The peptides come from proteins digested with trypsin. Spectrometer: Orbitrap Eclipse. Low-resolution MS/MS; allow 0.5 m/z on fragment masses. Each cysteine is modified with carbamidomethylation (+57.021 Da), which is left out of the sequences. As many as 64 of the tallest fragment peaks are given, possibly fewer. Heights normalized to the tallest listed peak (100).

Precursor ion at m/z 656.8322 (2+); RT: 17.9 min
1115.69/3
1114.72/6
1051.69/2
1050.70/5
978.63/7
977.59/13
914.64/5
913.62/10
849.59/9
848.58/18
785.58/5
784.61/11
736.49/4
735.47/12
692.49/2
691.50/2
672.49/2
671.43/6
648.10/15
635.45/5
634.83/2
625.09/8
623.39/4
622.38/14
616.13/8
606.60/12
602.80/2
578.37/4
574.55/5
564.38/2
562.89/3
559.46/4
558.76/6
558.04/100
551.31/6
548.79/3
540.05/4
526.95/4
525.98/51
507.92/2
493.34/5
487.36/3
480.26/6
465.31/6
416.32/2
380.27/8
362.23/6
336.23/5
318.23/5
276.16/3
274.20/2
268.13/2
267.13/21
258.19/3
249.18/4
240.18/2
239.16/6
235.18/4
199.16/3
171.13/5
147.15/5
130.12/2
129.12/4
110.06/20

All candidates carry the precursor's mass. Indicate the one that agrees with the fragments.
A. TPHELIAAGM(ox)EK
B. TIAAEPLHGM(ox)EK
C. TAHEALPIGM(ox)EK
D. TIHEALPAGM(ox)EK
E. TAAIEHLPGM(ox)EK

A. Matched b and y ion counts: 16 for A, 4 for B, 5 for C, 7 for D and 6 for E.

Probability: 0.99
Assigned peaks:
110.06 → imm(H)
129.12 → y1-H2O+
147.15 → y1+
171.13 → a2+
199.16 → b2+
258.19 → y2-H2O+
276.16 → y2+
318.23 → b3-H2O+
336.23 → b3+
465.31 → b4+
480.26 → y4+
551.31 → y5+
558.04 → y10++
578.37 → b5+
606.60 → y11++
622.38 → y6+
623.39 → y6+ M+1
648.10 → p-H2O++
691.50 → b6+
735.47 → y7+
736.49 → y7+ M+1
848.58 → y8+
849.59 → y8+ M+1
977.59 → y9+
978.63 → y9+ M+1
1114.72 → y10+
1115.69 → y10+ M+1